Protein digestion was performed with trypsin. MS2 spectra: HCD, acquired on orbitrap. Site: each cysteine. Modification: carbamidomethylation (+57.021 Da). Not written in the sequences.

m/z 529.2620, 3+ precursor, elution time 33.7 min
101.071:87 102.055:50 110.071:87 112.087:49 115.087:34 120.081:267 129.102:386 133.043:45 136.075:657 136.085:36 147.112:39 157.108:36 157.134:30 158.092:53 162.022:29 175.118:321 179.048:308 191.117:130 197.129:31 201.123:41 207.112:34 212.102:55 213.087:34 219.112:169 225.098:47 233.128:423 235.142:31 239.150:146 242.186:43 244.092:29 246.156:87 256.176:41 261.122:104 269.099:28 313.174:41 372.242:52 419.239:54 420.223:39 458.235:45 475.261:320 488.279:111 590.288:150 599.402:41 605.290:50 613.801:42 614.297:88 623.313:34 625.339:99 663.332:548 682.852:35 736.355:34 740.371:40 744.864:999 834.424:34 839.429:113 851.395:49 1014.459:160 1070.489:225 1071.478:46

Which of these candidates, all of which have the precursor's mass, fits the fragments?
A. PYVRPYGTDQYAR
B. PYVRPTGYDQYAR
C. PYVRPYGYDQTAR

PYVRPYGYDQTAR, candidate C. How many b and y ions match? 7 for A, 7 for B and 9 for C.

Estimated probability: 99%
Fragment matches: [(101.07, "imm Q"), (112.09, "imm R-NH3"), (136.08, "imm Y"), (157.11, "y1-H2O+"), (158.09, "y1-NH3+"), (175.12, "y1+"), (233.13, "a2+"), (244.09, "internal-DQ"), (246.16, "y2+"), (256.18, "internal-VR"), (261.12, "b2+"), (419.24, "internal-YVR"), (458.24, "y4-NH3+"), (475.26, "y4+"), (590.29, "y5+"), (605.29, "y10-NH3++"), (613.80, "y10++"), (663.33, "y11++"), (736.36, "y12-NH3++"), (744.86, "y12++"), (1070.49, "y9+")]